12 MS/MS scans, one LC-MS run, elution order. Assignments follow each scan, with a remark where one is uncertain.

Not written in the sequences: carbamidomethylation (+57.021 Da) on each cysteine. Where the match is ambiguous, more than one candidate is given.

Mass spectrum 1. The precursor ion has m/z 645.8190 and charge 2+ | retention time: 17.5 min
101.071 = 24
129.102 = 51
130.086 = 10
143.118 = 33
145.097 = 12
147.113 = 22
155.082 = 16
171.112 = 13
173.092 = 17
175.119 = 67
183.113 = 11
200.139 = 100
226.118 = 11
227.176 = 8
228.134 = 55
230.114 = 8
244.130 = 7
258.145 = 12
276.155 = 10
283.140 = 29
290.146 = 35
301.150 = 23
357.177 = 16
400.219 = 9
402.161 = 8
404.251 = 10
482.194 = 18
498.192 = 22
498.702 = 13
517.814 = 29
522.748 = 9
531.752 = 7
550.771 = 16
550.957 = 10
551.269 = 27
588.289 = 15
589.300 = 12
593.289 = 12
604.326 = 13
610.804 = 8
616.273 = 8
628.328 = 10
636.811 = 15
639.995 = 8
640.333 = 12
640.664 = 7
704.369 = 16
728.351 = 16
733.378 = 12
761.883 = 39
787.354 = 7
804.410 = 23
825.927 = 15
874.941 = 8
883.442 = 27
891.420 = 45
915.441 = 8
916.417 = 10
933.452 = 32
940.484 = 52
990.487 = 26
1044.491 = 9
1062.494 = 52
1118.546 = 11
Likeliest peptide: NLEEAEAEKEK isolated at M+1 (prob. 99%)
Backbone bonds with an ion: 9 of 10; Neutral mass: 1289.623 Da (M+1 peak)
Fragment assignments:
y1 147.113
y2 276.155
y3 404.251
y5 604.326
y6 733.378
y7 804.410
y8 933.452
y9 1062.494
y9^2 531.752
y10^2 588.289
b2 228.134
b3 357.177
y1-H2O 129.102
y1-NH3 130.086
y2-H2O 258.145
y8-H2O 915.441
y8-NH3 916.417
y9-H2O 1044.491
y9-H2O^2 522.748
a2 200.139

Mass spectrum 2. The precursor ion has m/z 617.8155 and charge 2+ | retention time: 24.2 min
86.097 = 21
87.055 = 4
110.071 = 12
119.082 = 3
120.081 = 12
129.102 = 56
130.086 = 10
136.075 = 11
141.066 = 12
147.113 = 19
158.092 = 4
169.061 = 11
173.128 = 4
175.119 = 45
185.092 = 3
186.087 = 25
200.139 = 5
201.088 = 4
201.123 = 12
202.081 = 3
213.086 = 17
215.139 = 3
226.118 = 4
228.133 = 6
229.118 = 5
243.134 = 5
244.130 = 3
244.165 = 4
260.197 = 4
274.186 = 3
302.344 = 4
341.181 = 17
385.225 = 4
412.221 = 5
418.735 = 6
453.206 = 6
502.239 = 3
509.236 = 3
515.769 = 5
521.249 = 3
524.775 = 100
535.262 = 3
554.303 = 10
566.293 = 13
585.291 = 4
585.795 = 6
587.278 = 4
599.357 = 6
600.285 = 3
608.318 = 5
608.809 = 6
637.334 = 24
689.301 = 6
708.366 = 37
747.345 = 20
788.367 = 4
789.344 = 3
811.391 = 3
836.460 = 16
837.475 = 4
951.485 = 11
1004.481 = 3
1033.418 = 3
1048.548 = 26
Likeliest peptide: ANPDKAALYDR isolated at M+1 (prob. 99%)
Backbone bonds with an ion: 8 of 10; Neutral mass: 1233.616 Da (M+1 peak)
Fragment assignments:
y1 175.119
y3 453.206
y4 566.293
y5 637.334
y6 708.366
y7 836.460
y7^2 418.735
y8 951.485
y9 1048.548
y9^2 524.775
b2 186.087
y9-H2O^2 515.769
b2-NH3 169.061
b5-NH3 509.236
b10-H2O^2 521.249
a2 158.092
precursor-NH3^2 608.809
PD-CO internal 185.092
KA internal 200.139
PD internal 213.086
DK internal 244.130
PDK internal 341.181
PDKA internal 412.221
L/I immonium 86.097
N immonium 87.055
Y immonium 136.075

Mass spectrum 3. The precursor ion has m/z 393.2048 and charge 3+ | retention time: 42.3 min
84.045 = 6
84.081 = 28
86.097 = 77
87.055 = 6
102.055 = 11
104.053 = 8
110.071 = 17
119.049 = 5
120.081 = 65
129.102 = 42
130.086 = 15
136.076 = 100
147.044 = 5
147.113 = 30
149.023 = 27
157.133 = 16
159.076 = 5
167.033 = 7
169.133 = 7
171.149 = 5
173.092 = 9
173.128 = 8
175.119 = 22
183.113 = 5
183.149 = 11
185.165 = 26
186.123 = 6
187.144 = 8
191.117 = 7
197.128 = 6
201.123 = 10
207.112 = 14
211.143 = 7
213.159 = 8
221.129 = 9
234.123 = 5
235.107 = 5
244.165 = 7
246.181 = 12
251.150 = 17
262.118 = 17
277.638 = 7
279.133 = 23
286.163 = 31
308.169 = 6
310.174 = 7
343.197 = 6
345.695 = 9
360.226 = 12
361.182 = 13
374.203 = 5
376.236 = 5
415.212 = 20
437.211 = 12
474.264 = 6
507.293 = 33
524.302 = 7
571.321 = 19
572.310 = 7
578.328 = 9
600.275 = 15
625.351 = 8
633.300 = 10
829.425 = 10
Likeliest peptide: YAIPVHGEYK isolated at M+1 (prob. 65%)
Neutral mass: 1176.593 Da (M+1 peak)
Fragment assignments:
y1 147.113
y2 310.174
y5 633.300
y7 829.425
y7^2 415.212
b2 235.107
y1-H2O 129.102
y1-NH3 130.086
a2 207.112
E-H2O immonium 84.045
K-NH3 immonium 84.081
L/I immonium 86.097
E immonium 102.055
H immonium 110.071
Y immonium 136.076

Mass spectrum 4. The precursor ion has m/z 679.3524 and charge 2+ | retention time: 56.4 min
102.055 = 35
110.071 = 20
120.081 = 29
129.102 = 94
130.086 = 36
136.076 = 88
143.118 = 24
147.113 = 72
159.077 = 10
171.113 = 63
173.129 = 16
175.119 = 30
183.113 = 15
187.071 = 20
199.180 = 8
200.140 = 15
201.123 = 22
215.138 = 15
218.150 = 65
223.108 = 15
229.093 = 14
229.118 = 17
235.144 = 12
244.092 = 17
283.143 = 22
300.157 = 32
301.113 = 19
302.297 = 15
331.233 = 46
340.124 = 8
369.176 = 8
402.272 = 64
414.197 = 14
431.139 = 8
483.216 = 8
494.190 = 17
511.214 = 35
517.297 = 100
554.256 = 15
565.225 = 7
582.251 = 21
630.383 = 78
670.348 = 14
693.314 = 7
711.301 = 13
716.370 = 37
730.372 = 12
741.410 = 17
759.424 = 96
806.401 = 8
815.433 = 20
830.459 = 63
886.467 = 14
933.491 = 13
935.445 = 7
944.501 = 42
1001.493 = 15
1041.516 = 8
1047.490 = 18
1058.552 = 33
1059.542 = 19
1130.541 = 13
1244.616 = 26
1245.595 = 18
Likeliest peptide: LGENNAELN[Deamidated]ALAK (prob. 99%)
Backbone bonds with an ion: 12 of 12; Source protein: Carboxypeptidase B (CPB1, P15086); Neutral mass: 1356.690 Da
Fragment assignments:
y1 147.113
y2 218.150
y3 331.233
y4 402.272
y5 517.297
y6 630.383
y7 759.424
y8 830.459
y9 944.501
y10 1058.552
y12 1244.616
b2 171.113
b3 300.157
b4 414.197
y1-H2O 129.102
y1-NH3 130.086
y2-H2O 200.140
y2-NH3 201.123
y7-H2O 741.410
y10-NH3 1041.516
b5-NH3 511.214
b6-NH3 582.251
b7-NH3 711.301
a2 143.118
precursor-H2O^2 670.348
GE-CO internal 159.077
GE internal 187.071
NN internal 229.093
LN[Deamidated] internal 229.118
EN internal 244.092
GEN internal 301.113
E immonium 102.055

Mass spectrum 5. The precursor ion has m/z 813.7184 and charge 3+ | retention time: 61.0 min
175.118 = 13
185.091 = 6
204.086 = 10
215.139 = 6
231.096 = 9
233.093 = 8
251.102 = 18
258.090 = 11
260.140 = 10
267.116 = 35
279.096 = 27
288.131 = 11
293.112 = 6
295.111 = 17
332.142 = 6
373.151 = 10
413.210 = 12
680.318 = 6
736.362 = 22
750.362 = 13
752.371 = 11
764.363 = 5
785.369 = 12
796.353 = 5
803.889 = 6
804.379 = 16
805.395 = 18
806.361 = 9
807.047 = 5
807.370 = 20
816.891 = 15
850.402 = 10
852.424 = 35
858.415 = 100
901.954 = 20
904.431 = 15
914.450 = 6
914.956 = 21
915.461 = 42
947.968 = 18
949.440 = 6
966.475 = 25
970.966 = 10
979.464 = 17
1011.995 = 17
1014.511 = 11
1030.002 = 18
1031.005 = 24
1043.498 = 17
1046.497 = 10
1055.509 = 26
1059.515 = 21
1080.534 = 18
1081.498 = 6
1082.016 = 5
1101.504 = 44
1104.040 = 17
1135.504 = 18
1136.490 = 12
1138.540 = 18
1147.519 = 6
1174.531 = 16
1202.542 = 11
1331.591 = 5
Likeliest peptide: YDTTEIPDDLKDKAQEYHEK isolated at M+1 (prob. 99%)
Backbone bonds with an ion: 10 of 19; Neutral mass: 2438.133 Da (M+1 peak)
Fragment assignments:
y3 413.210
y7 904.431
y9 1147.519
y12^2 752.371
y14^2 858.415
y15^2 914.956
y16^2 979.464
y17^2 1030.002
y18^2 1080.534
b2 279.096
b18^2 1082.016
y8-H2O 1014.511
y16-NH3^2 970.966
a2 251.102
precursor-H2O^3 807.370
TTE internal 332.142
y15^2 iso1 915.461

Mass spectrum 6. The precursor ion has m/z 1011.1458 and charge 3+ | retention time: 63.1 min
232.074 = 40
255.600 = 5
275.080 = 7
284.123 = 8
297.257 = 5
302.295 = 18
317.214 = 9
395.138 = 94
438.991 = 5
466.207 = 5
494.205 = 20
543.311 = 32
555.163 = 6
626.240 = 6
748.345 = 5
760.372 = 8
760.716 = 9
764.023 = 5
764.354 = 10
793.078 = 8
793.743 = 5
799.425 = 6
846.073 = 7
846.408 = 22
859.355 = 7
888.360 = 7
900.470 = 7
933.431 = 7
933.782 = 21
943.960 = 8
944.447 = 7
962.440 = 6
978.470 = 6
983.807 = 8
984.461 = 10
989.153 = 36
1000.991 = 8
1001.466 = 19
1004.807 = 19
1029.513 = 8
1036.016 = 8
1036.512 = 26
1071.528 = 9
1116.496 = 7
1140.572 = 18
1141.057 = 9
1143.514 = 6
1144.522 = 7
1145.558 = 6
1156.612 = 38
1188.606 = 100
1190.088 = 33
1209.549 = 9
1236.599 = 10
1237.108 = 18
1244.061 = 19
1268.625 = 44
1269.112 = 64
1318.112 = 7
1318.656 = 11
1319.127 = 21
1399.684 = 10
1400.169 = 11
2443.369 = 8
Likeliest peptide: CAYVCPHAAIRPVAM[Oxidation]TADETANAPEGIK isolated at M+2 (prob. 85%)
Backbone bonds with an ion: 12 of 27; Neutral mass: 3030.416 Da (M+2 peak)
Fragment assignments:
y3 317.214
y5 543.311
y8 799.425
y9 900.470
y10 1029.513
y18^2 943.960
y20^2 1036.016
y21^2 1071.528
y23^2 1188.606
y24^2 1268.625
y26^2 1399.684
b2 232.074
b3 395.138
b4 494.205
b7 888.360
b10 1143.514
b23^2 1244.061
a4 466.207
precursor-NH3^3 1004.807
PEG internal 284.123
y20^2 iso1 1036.512
b10 iso1 1144.522

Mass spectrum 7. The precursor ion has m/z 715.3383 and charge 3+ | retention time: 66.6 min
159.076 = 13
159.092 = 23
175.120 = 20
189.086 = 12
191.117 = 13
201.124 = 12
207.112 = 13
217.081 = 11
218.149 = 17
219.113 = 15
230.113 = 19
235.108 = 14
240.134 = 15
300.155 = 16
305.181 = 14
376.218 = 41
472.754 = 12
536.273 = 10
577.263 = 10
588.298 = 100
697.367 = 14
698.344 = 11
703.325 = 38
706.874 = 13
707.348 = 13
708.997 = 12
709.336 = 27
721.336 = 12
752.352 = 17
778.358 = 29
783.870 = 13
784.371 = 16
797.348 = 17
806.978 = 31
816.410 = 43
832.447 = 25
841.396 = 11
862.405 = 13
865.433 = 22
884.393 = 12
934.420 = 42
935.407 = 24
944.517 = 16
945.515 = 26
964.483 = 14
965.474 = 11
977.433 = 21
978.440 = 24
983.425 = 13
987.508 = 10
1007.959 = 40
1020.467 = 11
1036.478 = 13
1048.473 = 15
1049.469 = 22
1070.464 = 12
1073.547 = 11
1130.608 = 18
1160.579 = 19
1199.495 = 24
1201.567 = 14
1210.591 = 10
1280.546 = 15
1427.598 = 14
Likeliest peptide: KFGEDGYWSEKLDPDASAK isolated at M+1 (prob. 99%)
Backbone bonds with an ion: 14 of 18; Neutral mass: 2142.993 Da (M+1 peak)
Fragment assignments:
y2 218.149
y3 305.181
y4 376.218
y6 588.298
y7 703.325
y8 816.410
y9 944.517
y9^2 472.754
y10 1073.547
y11 1160.579
y14^2 783.870
y15^2 841.396
y17^2 934.420
y18^2 1007.959
b5 577.263
b7 797.348
b8 983.425
b9 1070.464
b10 1199.495
b13^2 778.358
b15^2 884.393
y2-NH3 201.124
precursor-H2O^3 708.997
precursor-NH3^3 709.336
AS internal 159.076
SE-CO internal 189.086
SE internal 217.081
ASA internal 230.113
W immonium 159.092
y14^2 iso1 784.371
y9 iso1 945.515

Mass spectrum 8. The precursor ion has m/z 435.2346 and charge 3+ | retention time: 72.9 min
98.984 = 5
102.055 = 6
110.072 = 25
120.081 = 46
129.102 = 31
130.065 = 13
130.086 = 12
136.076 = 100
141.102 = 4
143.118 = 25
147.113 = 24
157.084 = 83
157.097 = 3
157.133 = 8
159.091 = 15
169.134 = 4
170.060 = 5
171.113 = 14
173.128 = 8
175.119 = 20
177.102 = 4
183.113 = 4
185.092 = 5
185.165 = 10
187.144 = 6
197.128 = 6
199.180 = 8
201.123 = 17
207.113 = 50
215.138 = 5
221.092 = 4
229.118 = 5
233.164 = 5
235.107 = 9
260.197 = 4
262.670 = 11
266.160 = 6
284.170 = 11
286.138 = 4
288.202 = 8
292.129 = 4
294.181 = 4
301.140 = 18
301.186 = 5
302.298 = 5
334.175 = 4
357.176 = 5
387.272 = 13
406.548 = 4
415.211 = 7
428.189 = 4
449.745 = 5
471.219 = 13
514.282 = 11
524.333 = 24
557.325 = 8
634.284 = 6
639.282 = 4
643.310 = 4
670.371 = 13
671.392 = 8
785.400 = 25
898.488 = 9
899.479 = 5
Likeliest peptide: AYGLIDGVVMHK isolated at M+1 (prob. 99%)
Backbone bonds with an ion: 9 of 11; Neutral mass: 1302.682 Da (M+1 peak)
Fragment assignments:
y1 147.113
y2 284.170
y3 415.211
y4 514.282
y6 670.371
y7 785.400
y8 898.488
y8^2 449.745
b2 235.107
b3 292.129
y1-H2O 129.102
y1-NH3 130.086
y2-H2O 266.160
a2 207.113
IDG internal 286.138
YGL internal 334.175
H immonium 110.072
Y immonium 136.076

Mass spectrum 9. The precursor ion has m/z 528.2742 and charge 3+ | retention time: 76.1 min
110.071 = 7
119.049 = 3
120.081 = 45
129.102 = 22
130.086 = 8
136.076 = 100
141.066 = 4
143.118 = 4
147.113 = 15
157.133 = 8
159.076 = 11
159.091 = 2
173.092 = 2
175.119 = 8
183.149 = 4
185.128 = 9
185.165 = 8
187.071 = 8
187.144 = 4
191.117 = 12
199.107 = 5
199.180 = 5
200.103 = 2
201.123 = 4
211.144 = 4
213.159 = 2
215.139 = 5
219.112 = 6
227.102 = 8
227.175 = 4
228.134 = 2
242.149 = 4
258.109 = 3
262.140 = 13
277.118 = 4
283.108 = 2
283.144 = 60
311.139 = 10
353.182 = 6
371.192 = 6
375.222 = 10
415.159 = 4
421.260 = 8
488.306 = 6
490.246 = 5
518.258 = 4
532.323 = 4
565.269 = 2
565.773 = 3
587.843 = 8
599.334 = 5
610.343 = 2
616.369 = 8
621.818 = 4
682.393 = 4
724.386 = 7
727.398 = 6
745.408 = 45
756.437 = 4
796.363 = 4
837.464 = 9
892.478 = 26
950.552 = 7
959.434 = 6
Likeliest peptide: DAFDYLRDVILDK (prob. 75%)
Neutral mass: 1581.801 Da
Fragment assignments:
y1 147.113
y2 262.140
y3 375.222
y4 488.306
b2 187.071
y1-H2O 129.102
y1-NH3 130.086
a2 159.076
F immonium 120.081
Y immonium 136.076

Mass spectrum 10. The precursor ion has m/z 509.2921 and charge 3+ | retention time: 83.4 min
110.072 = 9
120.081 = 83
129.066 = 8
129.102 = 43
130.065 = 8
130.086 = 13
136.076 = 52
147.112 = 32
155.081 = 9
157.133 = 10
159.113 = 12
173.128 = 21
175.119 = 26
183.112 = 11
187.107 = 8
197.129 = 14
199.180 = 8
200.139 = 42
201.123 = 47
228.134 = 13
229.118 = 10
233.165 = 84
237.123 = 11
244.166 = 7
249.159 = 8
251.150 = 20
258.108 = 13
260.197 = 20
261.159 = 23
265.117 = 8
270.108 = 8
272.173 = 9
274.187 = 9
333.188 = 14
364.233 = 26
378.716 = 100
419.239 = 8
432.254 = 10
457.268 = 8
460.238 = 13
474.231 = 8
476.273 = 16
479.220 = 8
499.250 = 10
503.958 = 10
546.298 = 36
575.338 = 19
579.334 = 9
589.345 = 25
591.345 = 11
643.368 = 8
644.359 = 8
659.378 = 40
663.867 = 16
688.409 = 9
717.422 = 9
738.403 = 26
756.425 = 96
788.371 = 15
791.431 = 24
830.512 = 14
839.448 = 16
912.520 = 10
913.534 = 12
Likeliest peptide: IAGEQLPGVINVSAR isolated at M+2 (prob. 90%)
Backbone bonds with an ion: 7 of 14; Neutral mass: 1524.854 Da (M+2 peak)
Fragment assignments:
y1 175.119
y3 333.188
y4 432.254
y5 546.298
y6 659.378
y9 912.520
b5 499.250
a2 157.133

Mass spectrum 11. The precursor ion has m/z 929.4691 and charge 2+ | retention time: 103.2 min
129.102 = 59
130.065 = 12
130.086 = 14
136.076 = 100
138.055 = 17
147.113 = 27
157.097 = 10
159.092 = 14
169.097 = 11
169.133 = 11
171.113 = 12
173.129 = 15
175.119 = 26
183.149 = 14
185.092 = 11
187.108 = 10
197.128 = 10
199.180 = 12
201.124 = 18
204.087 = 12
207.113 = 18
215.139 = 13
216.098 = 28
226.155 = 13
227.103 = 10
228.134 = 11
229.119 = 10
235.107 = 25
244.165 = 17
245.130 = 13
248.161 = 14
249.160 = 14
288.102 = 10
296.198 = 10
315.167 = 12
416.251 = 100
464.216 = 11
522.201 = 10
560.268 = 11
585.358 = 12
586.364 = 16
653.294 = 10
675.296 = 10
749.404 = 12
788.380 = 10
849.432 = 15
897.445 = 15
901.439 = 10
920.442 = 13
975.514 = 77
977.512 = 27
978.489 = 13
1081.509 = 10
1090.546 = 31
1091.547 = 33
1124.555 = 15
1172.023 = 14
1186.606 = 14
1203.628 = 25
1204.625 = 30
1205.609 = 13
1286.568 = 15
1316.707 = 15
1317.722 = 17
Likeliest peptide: YASSMLLDPEYGIPATK isolated at M+2 (prob. 99%)
Backbone bonds with an ion: 9 of 16; Neutral mass: 1856.924 Da (M+2 peak)
Fragment assignments:
y1 147.113
y2 248.161
y4 416.251
y6 586.364
y9 975.514
y10 1090.546
y11 1203.628
y12 1316.707
b2 235.107
b6 653.294
y1-H2O 129.102
y1-NH3 130.086
y11-NH3 1186.606
b5-H2O 522.201
a2 207.113
PA internal 169.097
GI internal 171.113
LD-CO internal 201.124
PE internal 227.103
LD internal 229.119
ML internal 245.130
PEYGI internal 560.268
Y immonium 136.076
y10 iso1 1091.547
y11 iso1 1204.625
y12 iso1 1317.722

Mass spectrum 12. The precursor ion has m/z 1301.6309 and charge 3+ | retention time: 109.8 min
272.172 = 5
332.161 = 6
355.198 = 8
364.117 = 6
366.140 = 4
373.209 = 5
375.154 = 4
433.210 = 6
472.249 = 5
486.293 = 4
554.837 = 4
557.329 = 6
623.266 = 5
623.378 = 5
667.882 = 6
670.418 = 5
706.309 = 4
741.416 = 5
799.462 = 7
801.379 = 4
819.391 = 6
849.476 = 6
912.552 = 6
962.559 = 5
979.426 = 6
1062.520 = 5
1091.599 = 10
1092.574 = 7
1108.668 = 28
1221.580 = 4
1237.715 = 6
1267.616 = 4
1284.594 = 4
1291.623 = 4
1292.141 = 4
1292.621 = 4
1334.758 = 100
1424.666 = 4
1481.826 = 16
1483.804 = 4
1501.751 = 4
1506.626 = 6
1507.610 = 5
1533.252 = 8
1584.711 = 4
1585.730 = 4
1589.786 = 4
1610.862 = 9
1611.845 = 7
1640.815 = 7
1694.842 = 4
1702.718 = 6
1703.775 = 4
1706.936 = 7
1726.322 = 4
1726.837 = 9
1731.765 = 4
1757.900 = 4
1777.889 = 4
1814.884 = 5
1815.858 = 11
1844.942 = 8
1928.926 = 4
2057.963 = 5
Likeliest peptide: FTTTGDTICDEQHPVILESM[Oxidation]EFPEPVIELAIEPK isolated at M+1 (prob. 99%)
Backbone bonds with an ion: 21 of 33; Neutral mass: 3901.871 Da (M+1 peak)
Fragment assignments:
y3 373.209
y4 486.293
y5 557.329
y6 670.418
y7 799.462
y8 912.552
y10 1108.668
y10^2 554.837
y11 1237.715
y12 1334.758
y12^2 667.882
y13 1481.826
y13^2 741.416
y14 1610.862
y15 1757.900
y16 1844.942
y26^2 1533.252
y27^2 1589.786
y30^2 1726.322
b6 623.266
b13 1506.626
b15 1702.718
b16 1815.858
b17 1928.926
b18 2057.963
y3-H2O 355.198
b3-H2O 332.161
b4-H2O 433.210
b7-H2O 706.309
b8-H2O 819.391
b9-H2O 979.426
ESM[Oxidation] internal 364.117
TTGD internal 375.154
PVIELA internal 623.378
y30^2 iso1 1726.837

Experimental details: Proteolysis: trypsin.